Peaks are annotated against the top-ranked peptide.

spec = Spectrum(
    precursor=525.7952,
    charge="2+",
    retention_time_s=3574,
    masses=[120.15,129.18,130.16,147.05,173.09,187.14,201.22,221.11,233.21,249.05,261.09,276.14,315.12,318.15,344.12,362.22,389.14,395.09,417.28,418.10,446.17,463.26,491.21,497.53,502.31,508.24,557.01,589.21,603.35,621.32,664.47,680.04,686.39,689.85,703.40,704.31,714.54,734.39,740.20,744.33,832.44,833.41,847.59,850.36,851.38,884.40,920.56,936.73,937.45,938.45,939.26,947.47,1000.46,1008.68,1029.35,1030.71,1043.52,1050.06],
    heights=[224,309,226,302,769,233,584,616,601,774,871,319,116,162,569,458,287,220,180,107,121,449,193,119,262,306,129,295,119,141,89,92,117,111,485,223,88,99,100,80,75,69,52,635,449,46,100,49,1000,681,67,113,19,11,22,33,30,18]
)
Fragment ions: {"147.05": "y1+", "276.14": "y2+", "389.14": "y3+", "502.31": "y4+", "589.21": "y5+", "703.40": "y6+", "850.36": "y7+", "937.45": "y8+", "201.22": "b2+", "686.39": "y6-NH3+", "832.44": "y7-H2O+", "173.09": "a2+", "120.15": "immonium F", "704.31": "y6+ isotope", "851.38": "y7+ isotope", "938.45": "y8+ isotope"}
Suggested sequence: LSFNSLLEK, probability 99%
PTMs: none
Elemental formula: C48H79N11O15
Monoisotopic mass: 1049.5757 Da
Precursor mass error: +0.1 ppm
Intensity explained: 45%

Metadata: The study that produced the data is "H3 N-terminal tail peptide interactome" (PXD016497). Sample organism: Xenopus laevis. Protein digestion was performed with trypsin. The instrument in this experiment was Orbitrap Fusion; ions were fragmented by HCD. Fragment masses are of low resolution, good to about 0.5 m/z.